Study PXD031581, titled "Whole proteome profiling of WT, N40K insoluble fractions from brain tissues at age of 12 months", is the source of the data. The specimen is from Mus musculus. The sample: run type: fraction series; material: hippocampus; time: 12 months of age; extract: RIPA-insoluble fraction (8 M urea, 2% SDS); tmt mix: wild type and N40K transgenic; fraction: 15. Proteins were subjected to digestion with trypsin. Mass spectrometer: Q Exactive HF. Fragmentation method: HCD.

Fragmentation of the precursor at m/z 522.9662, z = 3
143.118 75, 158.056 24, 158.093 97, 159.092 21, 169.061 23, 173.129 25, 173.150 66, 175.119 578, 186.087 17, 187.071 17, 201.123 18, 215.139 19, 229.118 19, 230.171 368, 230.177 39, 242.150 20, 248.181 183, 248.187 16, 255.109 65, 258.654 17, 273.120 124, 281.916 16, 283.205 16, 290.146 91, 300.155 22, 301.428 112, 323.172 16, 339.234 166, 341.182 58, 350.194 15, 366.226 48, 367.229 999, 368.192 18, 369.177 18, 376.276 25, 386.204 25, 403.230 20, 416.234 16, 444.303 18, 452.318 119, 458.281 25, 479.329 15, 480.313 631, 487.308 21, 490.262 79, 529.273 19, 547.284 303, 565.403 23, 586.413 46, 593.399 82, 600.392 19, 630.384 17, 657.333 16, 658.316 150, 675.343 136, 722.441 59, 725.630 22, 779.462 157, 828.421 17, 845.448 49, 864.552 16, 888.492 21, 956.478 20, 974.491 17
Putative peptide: (tmt)-HIIEGLQGSLDR [high]
Molecular formula: C65[13C]4H116N19[15N]O21; Explained intensity: 80%; Cleavages seen: 11 of 11; From protein: Potassium voltage-gated channel, shaker-related subfamily, beta member 3 (Kcnab3, Q8VD73); Position in protein: 176-187
Peak identities:
175.119 → y1
290.146 → y2
403.230 → y3
490.262 → y4
547.284 → y5
675.343 → y6
845.448 → y8
974.491 → y9
367.229 → b1
480.313 → b2
593.399 → b3
722.441 → b4
779.462 → b5
158.093 → y1-NH3
273.120 → y2-NH3
386.204 → y3-NH3
529.273 → y5-H2O
657.333 → y6-H2O
658.316 → y6-NH3
828.421 → y8-NH3
956.478 → y9-H2O
339.234 → a1
452.318 → a2
565.403 → a3
169.061 → int(EG-H2O)
173.129 → int(SL-CO)
186.087 → int(QG)
187.071 → int(EG)
201.123 → int(SL)
229.118 → int(LD)
242.150 → int(LQ)
300.155 → int(IEG)
230.171 → cleaved tag